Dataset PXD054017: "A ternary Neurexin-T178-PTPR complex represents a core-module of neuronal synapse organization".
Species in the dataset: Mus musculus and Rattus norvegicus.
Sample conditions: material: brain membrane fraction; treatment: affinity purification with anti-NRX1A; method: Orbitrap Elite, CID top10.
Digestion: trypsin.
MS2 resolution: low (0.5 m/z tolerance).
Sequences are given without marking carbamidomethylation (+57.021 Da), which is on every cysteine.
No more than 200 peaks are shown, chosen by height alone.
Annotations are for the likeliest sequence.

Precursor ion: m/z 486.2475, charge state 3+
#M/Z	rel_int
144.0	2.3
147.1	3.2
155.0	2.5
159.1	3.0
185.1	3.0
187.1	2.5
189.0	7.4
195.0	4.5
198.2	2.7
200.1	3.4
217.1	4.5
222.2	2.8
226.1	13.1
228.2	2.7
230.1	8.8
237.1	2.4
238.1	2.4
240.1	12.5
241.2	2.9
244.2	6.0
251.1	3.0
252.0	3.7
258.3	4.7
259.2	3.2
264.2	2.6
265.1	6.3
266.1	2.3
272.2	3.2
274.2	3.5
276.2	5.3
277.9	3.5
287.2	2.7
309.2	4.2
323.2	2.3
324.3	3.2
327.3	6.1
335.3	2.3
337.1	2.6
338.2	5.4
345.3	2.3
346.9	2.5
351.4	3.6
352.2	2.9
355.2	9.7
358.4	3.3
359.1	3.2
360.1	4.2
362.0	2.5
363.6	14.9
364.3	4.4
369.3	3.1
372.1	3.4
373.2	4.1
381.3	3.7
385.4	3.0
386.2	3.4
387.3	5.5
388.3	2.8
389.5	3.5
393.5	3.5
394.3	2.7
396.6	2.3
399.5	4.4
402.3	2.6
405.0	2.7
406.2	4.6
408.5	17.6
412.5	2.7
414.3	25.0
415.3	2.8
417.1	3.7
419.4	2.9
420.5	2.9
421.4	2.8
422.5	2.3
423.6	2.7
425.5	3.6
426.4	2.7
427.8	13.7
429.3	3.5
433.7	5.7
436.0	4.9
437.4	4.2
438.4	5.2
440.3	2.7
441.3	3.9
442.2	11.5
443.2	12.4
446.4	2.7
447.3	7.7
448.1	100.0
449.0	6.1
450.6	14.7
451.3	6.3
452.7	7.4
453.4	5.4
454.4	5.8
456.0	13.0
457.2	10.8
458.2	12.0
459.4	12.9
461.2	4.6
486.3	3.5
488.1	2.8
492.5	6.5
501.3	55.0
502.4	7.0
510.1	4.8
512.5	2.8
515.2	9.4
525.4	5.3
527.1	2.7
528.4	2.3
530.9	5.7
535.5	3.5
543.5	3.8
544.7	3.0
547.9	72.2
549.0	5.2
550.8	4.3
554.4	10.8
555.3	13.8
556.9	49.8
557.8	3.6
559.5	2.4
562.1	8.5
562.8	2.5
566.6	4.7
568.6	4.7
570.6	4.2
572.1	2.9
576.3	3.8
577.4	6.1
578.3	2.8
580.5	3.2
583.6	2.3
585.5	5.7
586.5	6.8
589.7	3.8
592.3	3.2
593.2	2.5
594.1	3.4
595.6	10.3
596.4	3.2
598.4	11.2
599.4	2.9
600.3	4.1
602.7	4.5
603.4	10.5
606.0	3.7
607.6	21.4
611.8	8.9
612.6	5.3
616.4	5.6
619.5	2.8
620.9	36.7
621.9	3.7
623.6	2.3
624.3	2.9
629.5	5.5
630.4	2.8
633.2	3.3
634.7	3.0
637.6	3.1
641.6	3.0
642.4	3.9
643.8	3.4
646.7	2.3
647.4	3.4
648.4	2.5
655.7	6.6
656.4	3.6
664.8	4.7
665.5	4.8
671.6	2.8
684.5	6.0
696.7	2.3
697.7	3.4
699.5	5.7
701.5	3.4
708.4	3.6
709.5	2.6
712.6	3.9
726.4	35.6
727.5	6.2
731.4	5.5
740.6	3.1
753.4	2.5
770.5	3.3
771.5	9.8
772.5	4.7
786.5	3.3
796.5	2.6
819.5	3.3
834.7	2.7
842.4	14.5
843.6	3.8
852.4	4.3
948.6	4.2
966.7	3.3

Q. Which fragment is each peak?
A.
448.1 y11+++
547.9 y9-H2O++
501.3 y4
556.9 y9++
620.9 y10++
726.4 y6
363.6 y6++
427.8 y7++
603.4 b5
502.4 y4 isotope
727.5 y6 isotope
731.4 b6
276.2 y2
217.1 b2

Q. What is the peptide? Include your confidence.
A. DTKEEKPQPQEK (confidence 99%)

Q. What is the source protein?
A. Neurofilament medium polypeptide (Nefm, P08553, Mus musculus), residues 693 to 704.

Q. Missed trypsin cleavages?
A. Cleavage did not occur after K3; the total is 1.